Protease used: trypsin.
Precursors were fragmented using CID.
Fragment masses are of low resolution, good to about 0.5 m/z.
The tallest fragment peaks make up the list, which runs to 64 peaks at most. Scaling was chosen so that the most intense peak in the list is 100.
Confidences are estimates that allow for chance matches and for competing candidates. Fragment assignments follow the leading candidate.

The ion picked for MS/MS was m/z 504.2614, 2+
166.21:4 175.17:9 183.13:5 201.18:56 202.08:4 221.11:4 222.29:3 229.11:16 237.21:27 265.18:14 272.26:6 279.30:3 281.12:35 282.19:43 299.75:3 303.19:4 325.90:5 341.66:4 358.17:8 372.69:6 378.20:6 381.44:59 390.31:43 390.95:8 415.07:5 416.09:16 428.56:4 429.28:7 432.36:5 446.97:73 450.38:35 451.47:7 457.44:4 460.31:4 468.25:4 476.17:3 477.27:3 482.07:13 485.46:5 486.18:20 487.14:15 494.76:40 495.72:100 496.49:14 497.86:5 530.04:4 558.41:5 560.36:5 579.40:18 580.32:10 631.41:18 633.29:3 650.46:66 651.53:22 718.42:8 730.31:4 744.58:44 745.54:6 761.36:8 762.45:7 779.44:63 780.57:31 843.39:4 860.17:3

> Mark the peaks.
175.17 y1 | 303.19 y2 | 450.38 y3 | 579.40 y4 | 650.46 y5 | 779.44 y6 | 390.31 y6(2+) | 446.97 y7(2+) | 229.11 b2 | 358.17 b3 | 429.28 b4 | 558.41 b5 | 432.36 y3-H2O | 761.36 y6-H2O | 201.18 a2 | 495.72 parent-H2O(2+) | 451.47 y3 M+1 | 651.53 y5 M+1 | 780.57 y6 M+1

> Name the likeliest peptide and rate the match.
DIEAEFKR (near certain)

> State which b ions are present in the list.
b2, b3, b4 and b5.

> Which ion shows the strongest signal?
The peak at m/z 495.72 belongs to parent-H2O(2+), i.e. the whole peptide after loss of water.

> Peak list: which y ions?
y1, y2, y3, y4, y5, y6 and y7.